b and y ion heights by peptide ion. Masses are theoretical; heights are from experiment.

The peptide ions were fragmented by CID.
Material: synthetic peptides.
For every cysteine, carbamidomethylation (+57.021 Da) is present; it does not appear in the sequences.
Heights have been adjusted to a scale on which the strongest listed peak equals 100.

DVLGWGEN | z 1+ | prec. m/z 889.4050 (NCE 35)
262.103=0.6 y2
319.125=2.6 y3
328.187=4.0 b3
385.208=7.5 b4
505.204=21.8 y4
562.226=46.5 y5
571.287=60.5 b5
628.309=18.9 b6
675.310=71.8 y6
757.352=100.0 b7
774.378=2.6 y7

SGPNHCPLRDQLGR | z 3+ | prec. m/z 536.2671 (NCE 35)
173.116=0.3 y3++
175.119=2.9 y1
232.140=1.5 y2
237.145=0.3 y4++
242.114=1.8 b3
327.127=0.8 b6++
345.224=2.8 y3
356.156=3.2 b4
372.709=7.4 y6++
375.653=0.9 b7++
432.195=1.3 b8++
473.283=24.4 y4
477.778=54.7 y8++
493.215=18.0 b5
510.246=13.5 b9++
557.793=100.0 y9++
567.759=20.7 b10++
588.310=11.1 y5
626.322=70.3 y10++
631.788=8.3 b11++
653.246=10.2 b6
683.344=46.4 y11++
688.330=13.5 b12++
716.841=15.6 b13++
731.870=39.8 y12++
744.411=0.4 y6
750.299=1.2 b7
760.381=4.4 y13++
857.495=0.2 y7
863.383=1.1 b8
954.548=0.6 y8
1019.484=0.1 b9
1134.511=0.1 b10
1251.637=0.1 y10

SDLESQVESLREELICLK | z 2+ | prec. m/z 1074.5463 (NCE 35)
316.150=0.3 b3
420.228=17.2 y3
445.193=1.8 b4
532.225=1.1 b5
533.312=6.6 y4
587.337=0.9 y9++
630.853=2.2 y10++
646.396=9.7 y5
660.284=1.8 b6
687.331=1.6 b12++
695.374=1.1 y11++
759.352=4.3 b7
775.438=4.0 y6
808.937=6.9 y13++
852.453=28.6 y14++
864.936=1.8 b15++
888.395=6.5 b8
904.481=5.8 y7
916.975=4.5 y15++
944.951=3.0 b16++
973.517=100.0 y16++
975.427=2.7 b9
1001.494=3.1 b17++
1060.582=7.7 y8
1088.511=3.3 b10
1173.666=6.3 y9
1244.612=7.4 b11
1260.698=17.9 y10
1373.654=7.0 b12
1389.741=16.7 y11
1488.809=9.2 y12
1502.697=18.1 b13
1615.781=14.8 b14
1616.868=8.5 y13
1703.900=5.4 y14
1728.865=44.6 b15
1832.942=0.4 y15
1888.896=5.5 b16

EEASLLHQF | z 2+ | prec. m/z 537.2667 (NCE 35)
166.086=17.4 y1
259.092=8.5 b2
294.145=12.9 y2
329.190=13.5 y5++
330.130=6.0 b3
408.224=22.3 y7++
417.162=4.1 b4
431.204=100.0 y3
454.727=40.1 b8++
472.745=6.7 y8++
530.246=4.7 b5
544.288=72.6 y4
643.330=7.4 b6
657.372=72.3 y5
744.404=33.4 y6
780.389=4.1 b7
815.441=22.7 y7
908.447=33.9 b8
944.484=4.5 y8